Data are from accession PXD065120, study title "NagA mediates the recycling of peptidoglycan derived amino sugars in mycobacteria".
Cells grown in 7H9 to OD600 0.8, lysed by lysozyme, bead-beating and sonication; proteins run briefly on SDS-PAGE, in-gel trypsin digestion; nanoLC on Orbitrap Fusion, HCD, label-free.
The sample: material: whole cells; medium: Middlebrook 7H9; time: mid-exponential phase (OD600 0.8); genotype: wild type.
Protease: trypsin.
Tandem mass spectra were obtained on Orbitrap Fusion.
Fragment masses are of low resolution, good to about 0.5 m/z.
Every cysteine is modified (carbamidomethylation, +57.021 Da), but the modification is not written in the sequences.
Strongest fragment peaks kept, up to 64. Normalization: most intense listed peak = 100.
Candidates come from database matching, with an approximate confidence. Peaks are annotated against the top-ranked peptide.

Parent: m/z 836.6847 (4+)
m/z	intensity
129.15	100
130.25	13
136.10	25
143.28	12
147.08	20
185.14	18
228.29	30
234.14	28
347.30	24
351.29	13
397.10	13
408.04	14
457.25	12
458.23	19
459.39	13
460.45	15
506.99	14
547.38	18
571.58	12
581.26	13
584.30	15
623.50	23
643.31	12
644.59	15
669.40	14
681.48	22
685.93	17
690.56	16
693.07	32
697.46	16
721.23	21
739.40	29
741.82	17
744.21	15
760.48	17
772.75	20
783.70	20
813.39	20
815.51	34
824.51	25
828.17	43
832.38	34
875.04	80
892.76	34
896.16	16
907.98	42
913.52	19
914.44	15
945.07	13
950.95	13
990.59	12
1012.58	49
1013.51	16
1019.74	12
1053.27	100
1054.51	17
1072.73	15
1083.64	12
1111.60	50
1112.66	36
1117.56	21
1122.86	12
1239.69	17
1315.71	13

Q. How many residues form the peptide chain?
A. Peptide length = 30 residues.

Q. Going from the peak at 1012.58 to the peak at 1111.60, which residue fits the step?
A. The residue mass of valine (V) is 99.07, which matches the gap of 99.02.

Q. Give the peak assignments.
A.
| m/z | ion |
|---|---|
| 129.15 | y1-H2O |
| 136.10 | imm Y |
| 147.08 | y1 |
| 234.14 | y2 |
| 347.30 | y3 |
| 408.04 | b7++ |
| 457.25 | b8++ |
| 460.45 | y4 |
| 506.99 | b9++ |
| 623.50 | y5 |
| 644.59 | b18+++ |
| 697.46 | b13++ |
| 721.23 | b20+++ |
| 813.39 | b22+++ |
| 824.51 | y14++ |
| 875.04 | y15++ or b24+++ |
| 907.98 | b25+++ |
| 913.52 | b8 |
| 1012.58 | b9 |
| 1013.51 | b9 13C |
| 1053.27 | y19++ |
| 1083.64 | a10 |
| 1111.60 | b10 |
| 1112.66 | b10 13C |
| 1117.56 | y20++ |
| 1239.69 | b11 |

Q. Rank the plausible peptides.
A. EDVERGQVVVKPGTTTPHTEFEGQVYILSK - confident, 99%

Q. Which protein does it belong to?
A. Elongation factor Tu (tuf, A0QS98), residues 287 to 316.

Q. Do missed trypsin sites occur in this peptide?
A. 1 altogether: after R5.